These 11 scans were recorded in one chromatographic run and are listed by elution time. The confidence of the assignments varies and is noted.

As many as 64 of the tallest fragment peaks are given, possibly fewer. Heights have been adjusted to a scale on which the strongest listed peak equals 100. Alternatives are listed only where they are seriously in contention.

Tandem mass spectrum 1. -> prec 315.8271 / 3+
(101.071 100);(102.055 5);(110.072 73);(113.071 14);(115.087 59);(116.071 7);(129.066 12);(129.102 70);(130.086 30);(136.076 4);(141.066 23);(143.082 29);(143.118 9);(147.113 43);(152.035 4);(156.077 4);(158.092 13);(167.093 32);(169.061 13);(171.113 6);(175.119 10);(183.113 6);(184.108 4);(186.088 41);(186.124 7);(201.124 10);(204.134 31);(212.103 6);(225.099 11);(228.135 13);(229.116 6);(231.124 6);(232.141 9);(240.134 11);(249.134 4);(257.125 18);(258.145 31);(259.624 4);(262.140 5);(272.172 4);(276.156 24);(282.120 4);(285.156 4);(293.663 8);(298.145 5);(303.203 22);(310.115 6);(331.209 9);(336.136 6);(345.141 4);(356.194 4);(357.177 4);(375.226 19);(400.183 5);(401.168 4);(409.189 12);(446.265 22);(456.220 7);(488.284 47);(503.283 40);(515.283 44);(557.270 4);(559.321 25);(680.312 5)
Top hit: KHSHH[Carbamidomethyl]DK
Assignment confidence: more likely than not
Annotated peaks: H immonium 110.072 | y1-H2O 129.102 | y1-NH3 130.086 | y1 147.113 | b2-NH3 249.134 | y2 262.140 | b6(2+) 400.183 | y6(2+) 409.189 | y3 456.220 | y5 680.312

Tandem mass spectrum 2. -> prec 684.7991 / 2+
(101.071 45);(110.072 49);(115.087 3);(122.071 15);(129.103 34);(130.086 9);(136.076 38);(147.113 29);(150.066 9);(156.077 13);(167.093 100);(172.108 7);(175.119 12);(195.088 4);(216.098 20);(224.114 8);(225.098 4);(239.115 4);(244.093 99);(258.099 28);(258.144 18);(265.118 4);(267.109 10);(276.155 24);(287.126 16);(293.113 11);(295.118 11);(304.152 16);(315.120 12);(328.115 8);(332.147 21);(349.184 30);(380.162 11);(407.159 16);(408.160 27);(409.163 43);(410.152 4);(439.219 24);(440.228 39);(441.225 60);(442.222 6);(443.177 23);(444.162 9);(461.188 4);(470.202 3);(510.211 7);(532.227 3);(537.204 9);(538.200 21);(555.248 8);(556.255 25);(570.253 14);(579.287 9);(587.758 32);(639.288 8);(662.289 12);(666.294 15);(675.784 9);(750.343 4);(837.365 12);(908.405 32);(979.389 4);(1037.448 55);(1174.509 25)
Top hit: H[Carbamidomethyl]HEASSQADSSR
Assignment confidence: more likely than not
Competing matches: [Carbamidomethyl]-HHEASSQADSSR (less likely)
Protein's organism: Homo sapiens
Annotated peaks, taking the likeliest candidate: Q immonium 101.071 | H immonium 110.072 | a1 167.093 | y1 175.119 | a2 304.152 | b2 332.147 | y3 349.184 | b7-NH3(2+) 409.163 | b3-H2O 443.177 | b3 461.188 | b4 532.227 | y11(2+) 587.758 | y7 750.343 | y8 837.365 | y9 908.405 | y10 1037.448 | y11 1174.509

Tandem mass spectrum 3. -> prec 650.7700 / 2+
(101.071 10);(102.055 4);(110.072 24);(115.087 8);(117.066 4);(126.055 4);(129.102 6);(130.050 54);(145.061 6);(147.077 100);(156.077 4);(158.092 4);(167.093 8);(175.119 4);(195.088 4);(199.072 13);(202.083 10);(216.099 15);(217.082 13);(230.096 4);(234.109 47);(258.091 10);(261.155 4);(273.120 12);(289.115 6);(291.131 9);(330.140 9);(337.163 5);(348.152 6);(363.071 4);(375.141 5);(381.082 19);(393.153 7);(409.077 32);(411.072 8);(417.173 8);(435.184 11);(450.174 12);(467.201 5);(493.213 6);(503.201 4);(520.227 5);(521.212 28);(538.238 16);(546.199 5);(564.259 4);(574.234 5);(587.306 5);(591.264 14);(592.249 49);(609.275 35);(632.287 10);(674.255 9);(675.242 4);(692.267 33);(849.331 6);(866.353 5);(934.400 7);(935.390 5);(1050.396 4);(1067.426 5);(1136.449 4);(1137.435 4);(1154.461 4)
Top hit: QSH[Carbamidomethyl]GAAPC[Carbamidomethyl]SGGSQ
Assignment confidence: more likely than not
Competing matches: [Carbamidomethyl]-QSHGAAPC[Carbamidomethyl]SGGSQ (less likely)
Annotated peaks, taking the likeliest candidate: a1 101.071 | H immonium 110.072 | internal SG-CO 117.066 | y1-NH3 130.050 | internal SG 145.061 | y1 147.077 | b2-NH3 199.072 | internal SGG 202.083 | b2 216.099 | y2-NH3 217.082 | internal PC[Carbamidomethyl]-CO 230.096 | y2 234.109 | internal PC[Carbamidomethyl] 258.091 | y3-H2O 273.120 | internal SGGS 289.115 | y3 291.131 | y4-H2O 330.140 | y4 348.152 | b3-NH3 393.153 | y5-H2O 417.173 | y5 435.184 | b4-NH3 450.174 | b4 467.201 | b5-H2O 520.227 | b5-NH3 521.212 | b5 538.238 | internal PC[Carbamidomethyl]SGGS 546.199 | b6-H2O 591.264 | b6-NH3 592.249 | b6 609.275 | y7-H2O 674.255 | y7-NH3 675.242 | y7 692.267 | b8-NH3 849.331 | b8 866.353 | b11 1067.426 | b12-H2O 1136.449 | b12-NH3 1137.435 | b12 1154.461

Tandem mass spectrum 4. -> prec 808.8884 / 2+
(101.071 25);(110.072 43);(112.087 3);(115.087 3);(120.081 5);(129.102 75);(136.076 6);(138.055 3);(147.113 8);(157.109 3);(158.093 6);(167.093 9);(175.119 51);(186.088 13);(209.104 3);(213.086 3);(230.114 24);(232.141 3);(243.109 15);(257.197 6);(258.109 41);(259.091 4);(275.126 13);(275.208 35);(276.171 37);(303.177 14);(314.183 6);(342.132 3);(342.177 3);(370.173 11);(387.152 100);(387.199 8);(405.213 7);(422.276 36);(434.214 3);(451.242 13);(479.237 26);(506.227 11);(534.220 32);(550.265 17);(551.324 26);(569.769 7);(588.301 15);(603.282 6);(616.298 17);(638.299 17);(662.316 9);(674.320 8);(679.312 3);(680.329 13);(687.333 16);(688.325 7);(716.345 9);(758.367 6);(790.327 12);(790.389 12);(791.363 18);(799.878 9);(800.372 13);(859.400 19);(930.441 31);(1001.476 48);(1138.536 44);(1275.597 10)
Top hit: GQGVHHAAGQAGNEAGR
Assignment confidence: almost certain
Precursor error: +3.6 ppm | Intensity explained: 49% | Bond coverage: 12 of 16 | Protein's organism: Homo sapiens
Annotated peaks: Q immonium 101.071 | H immonium 110.072 | R-NH3 immonium 112.087 | y1-H2O 157.109 | a2 158.093 | y1 175.119 | b2 186.088 | y2 232.141 | b3 243.109 | internal EAG 258.109 | y3 303.177 | a4 314.183 | b4 342.177 | a5 451.242 | b5 479.237 | y12(2+) 569.769 | a6 588.301 | y6 603.282 | b6 616.298 | y13(2+) 638.299 | y7 674.320 | y14-NH3(2+) 679.312 | b7 687.333 | y15(2+) 716.345 | b8 758.367 | p-H2O(2+) 799.878 | p-NH3(2+) 800.372 | y9 859.400 | y10 930.441 | y11 1001.476 | y12 1138.536 | y13 1275.597

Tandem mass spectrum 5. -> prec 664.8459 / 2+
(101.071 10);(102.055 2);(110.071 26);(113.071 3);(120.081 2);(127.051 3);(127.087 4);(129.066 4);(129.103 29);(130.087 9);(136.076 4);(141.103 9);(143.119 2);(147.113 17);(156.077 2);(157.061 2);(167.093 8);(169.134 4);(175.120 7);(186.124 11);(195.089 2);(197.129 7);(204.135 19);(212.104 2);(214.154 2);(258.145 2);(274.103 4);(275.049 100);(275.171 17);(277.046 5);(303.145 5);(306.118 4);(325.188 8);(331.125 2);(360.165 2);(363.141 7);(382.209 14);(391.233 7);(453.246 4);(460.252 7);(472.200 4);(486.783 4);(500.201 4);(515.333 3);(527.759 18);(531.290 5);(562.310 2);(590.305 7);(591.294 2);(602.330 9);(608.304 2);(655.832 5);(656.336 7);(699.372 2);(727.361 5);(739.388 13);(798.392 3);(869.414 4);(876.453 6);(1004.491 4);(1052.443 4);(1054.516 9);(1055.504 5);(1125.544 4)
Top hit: [Delta:H(2)C(2)]-LGQGAHHAAGQAGK
Assignment confidence: highly likely
Precursor error: +2.0 ppm | Intensity explained: 56% | Bond coverage: 11 of 13 | Protein's organism: Homo sapiens
Annotated peaks: Q immonium 101.071 | H immonium 110.071 | internal GA 129.066 | y1-H2O 129.103 | y1-NH3 130.087 | y1 147.113 | a2 169.134 | y2-H2O 186.124 | b2 197.129 | y2 204.135 | y3-NH3 258.145 | y3 275.171 | b3 325.188 | b4 382.209 | b5 453.246 | y5 460.252 | b11(2+) 527.759 | y6 531.290 | a6 562.310 | b6 590.305 | y7 602.330 | p-H2O(2+) 655.832 | p-NH3(2+) 656.336 | a7 699.372 | b7 727.361 | y8 739.388 | b8 798.392 | y9 876.453 | y11 1004.491 | b11 1054.516 | b12 1125.544

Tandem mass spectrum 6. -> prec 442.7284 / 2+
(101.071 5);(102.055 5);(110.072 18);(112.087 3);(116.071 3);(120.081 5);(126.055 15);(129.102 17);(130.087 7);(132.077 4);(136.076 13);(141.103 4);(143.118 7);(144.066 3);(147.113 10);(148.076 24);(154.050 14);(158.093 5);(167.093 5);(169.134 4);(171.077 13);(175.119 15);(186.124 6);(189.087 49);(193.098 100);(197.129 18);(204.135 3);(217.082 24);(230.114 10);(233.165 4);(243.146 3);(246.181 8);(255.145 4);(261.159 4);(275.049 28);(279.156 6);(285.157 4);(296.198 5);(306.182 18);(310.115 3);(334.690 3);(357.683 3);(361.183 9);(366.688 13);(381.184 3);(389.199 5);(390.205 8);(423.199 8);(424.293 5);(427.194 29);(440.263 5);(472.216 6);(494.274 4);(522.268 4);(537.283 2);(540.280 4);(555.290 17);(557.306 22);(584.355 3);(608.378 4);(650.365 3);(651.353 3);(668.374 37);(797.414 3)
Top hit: SEIDH[Carbamidomethyl]VK
Assignment confidence: more likely than not
Annotated peaks: E immonium 102.055 | H immonium 110.072 | y1-H2O 129.102 | y1-NH3 130.087 | y1 147.113 | a2 189.087 | b2 217.082 | y2 246.181 | y5(2+) 334.690 | y6-H2O(2+) 390.205 | internal IDH[Carbamidomethyl] 423.199 | y3 440.263 | internal IDH[Carbamidomethyl]V 522.268 | y4-H2O 537.283 | y4 555.290 | y5-H2O 650.365 | y5-NH3 651.353 | y5 668.374 | y6 797.414

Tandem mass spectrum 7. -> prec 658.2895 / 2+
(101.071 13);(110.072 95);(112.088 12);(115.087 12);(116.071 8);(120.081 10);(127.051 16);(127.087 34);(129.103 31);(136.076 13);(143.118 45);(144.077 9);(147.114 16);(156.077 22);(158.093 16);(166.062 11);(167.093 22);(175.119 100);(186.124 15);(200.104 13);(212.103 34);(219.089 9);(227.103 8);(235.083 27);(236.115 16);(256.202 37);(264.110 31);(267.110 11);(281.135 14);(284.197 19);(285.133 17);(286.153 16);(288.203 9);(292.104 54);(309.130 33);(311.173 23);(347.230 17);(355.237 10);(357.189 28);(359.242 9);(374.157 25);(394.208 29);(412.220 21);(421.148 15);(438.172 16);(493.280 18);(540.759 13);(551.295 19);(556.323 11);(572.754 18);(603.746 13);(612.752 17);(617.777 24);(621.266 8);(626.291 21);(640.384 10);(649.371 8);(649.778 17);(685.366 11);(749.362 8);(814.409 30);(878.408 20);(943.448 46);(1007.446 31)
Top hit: [Carbamidomethyl]-NHEEEM[Oxidation]NALR
Assignment confidence: more likely than not
Competing matches: NH[Carbamidomethyl]EEEM[Oxidation]NALR (less likely)
Annotated peaks, taking the likeliest candidate: H immonium 110.072 | R-NH3 immonium 112.088 | a1 144.077 | y1-NH3 158.093 | y1 175.119 | a2 281.135 | y2 288.203 | b2-NH3 292.104 | b2 309.130 | y3 359.242 | b3-NH3 421.148 | b3 438.172 | y9-CH4SO(2+) 540.759 | y5-CH4SO 556.323 | y9(2+) 572.754 | p-CH4SO(2+) 626.291 | p-NH3(2+) 649.778 | y6-CH4SO 685.366 | y6 749.362 | y7-CH4SO 814.409 | y7 878.408 | y8-CH4SO 943.448 | y8 1007.446

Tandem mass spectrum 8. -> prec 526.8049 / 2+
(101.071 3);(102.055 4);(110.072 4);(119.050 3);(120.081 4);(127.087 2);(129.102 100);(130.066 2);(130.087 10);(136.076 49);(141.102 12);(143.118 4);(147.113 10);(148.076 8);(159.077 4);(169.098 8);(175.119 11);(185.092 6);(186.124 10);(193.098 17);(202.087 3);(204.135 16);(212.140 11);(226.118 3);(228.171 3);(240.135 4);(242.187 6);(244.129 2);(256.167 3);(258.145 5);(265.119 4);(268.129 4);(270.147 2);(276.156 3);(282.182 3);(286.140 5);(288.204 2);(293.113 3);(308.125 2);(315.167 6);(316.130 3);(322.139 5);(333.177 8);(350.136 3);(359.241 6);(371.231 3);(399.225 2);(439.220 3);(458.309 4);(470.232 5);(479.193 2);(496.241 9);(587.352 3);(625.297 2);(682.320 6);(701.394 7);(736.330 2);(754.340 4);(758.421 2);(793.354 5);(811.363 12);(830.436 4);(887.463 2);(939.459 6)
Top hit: KIKGWYEK at M+1
Assignment confidence: highly likely
Intensity explained: 43% | Bond coverage: 6 of 7
Annotated peaks: E immonium 102.055 | y1-H2O 129.102 | y1-NH3 130.087 | Y immonium 136.076 | y1 147.113 | b2 242.187 | y2-H2O 258.145 | y2 276.156 | y3 439.220 | internal WYE 479.193 | y4 625.297 | y5 682.320

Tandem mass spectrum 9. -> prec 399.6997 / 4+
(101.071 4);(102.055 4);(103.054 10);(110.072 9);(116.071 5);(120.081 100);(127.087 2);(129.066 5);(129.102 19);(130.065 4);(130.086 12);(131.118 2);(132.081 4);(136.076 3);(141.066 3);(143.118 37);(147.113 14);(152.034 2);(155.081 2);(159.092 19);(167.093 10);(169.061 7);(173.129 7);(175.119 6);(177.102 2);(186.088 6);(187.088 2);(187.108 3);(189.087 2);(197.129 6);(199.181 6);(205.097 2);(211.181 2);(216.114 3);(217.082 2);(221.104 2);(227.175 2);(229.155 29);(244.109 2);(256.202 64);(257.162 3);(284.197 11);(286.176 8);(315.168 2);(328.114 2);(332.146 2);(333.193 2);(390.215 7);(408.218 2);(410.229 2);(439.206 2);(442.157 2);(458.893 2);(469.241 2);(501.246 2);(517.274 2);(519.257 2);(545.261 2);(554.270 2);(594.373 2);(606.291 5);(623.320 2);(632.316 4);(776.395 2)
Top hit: FGQGVHH[Carbamidomethyl]GLSEGWK
Assignment confidence: about even
Competing matches: FGQGVH[Carbamidomethyl]HGLSEGWK (less likely)
Annotated peaks, taking the likeliest candidate: Q immonium 101.071 | E immonium 102.055 | H immonium 110.072 | F immonium 120.081 | y1-H2O 129.102 | y1-NH3 130.086 | y1 147.113 | W immonium 159.092 | a2 177.102 | b2-H2O 187.088 | b2 205.097 | y2 333.193 | y3 390.215 | b8(2+) 439.206 | y4-H2O 501.246 | y4 519.257 | y9-H2O(2+) 545.261 | y9(2+) 554.270 | y5 606.291 | y11(2+) 632.316 | y7 776.395

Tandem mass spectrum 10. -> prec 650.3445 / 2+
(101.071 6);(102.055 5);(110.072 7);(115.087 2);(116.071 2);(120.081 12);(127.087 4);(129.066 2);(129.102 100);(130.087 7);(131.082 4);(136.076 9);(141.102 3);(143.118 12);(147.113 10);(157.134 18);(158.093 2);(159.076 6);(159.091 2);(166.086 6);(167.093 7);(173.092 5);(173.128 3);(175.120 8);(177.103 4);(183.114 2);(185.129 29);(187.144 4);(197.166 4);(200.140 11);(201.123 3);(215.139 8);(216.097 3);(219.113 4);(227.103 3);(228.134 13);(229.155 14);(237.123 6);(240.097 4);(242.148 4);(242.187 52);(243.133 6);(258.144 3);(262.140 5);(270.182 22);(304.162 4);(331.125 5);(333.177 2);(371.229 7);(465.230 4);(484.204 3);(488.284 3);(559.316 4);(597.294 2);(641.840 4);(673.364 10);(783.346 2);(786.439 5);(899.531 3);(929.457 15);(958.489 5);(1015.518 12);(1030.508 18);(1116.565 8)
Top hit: [Carbamidomethyl]-VLTPEEQLADK
Assignment confidence: more likely than not
Annotated peaks: Q immonium 101.071 | E immonium 102.055 | a1 129.102 | y1-NH3 130.087 | y1 147.113 | internal LA-CO 157.134 | internal LA 185.129 | internal LT-CO 187.144 | internal LT 215.139 | internal PE 227.103 | internal QL 242.148 | a2 242.187 | y2 262.140 | b2 270.182 | y3 333.177 | b3 371.229 | y8(2+) 465.230 | internal PEEQ 484.204 | y8 929.457 | y9 1030.508

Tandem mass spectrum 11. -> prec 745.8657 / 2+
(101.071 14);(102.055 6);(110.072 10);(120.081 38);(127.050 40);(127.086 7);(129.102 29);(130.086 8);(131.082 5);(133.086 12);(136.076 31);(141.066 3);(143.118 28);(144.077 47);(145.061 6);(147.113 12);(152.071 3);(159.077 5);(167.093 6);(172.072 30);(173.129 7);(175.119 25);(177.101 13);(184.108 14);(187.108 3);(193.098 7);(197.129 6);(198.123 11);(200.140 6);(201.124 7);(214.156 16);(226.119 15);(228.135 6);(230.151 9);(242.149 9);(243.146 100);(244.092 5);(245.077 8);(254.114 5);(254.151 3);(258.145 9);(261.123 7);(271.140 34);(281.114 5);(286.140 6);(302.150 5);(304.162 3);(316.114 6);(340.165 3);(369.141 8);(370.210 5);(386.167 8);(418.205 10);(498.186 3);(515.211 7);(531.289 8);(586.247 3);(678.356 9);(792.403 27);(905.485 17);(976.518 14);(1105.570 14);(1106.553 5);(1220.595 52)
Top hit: [Carbamidomethyl]-NVDEAINFINER
Assignment confidence: more likely than not
Annotated peaks: E immonium 102.055 | F immonium 120.081 | a1 144.077 | b1 172.072 | y1 175.119 | internal IN-CO 200.140 | internal IN 228.135 | a2 243.146 | internal NE 244.092 | internal DE 245.077 | b2-NH3 254.114 | b2 271.140 | y2 304.162 | internal DEA 316.114 | b3-NH3 369.141 | b3 386.167 | y3 418.205 | b4-NH3 498.186 | b4 515.211 | y4 531.289 | b5 586.247 | y5 678.356 | y6 792.403 | y7 905.485 | y8 976.518 | y9 1105.570 | y10 1220.595

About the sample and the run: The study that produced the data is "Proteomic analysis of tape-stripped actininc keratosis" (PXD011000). Source species: Homo sapiens. Tape-stripped stratum corneum; RapiGest extraction with sonication and heating, TCEP reduction, iodoacetamide alkylation, trypsin digestion, Oasis HLB desalting; label-free LC-MS/MS on Q Exactive. Sample conditions: material: skin stratum corneum (tape strip); clinical group: actinic keratosis lesion. The enzyme used for digestion was trypsin. The measurements used Q Exactive as the mass spectrometer and HCD for fragmentation.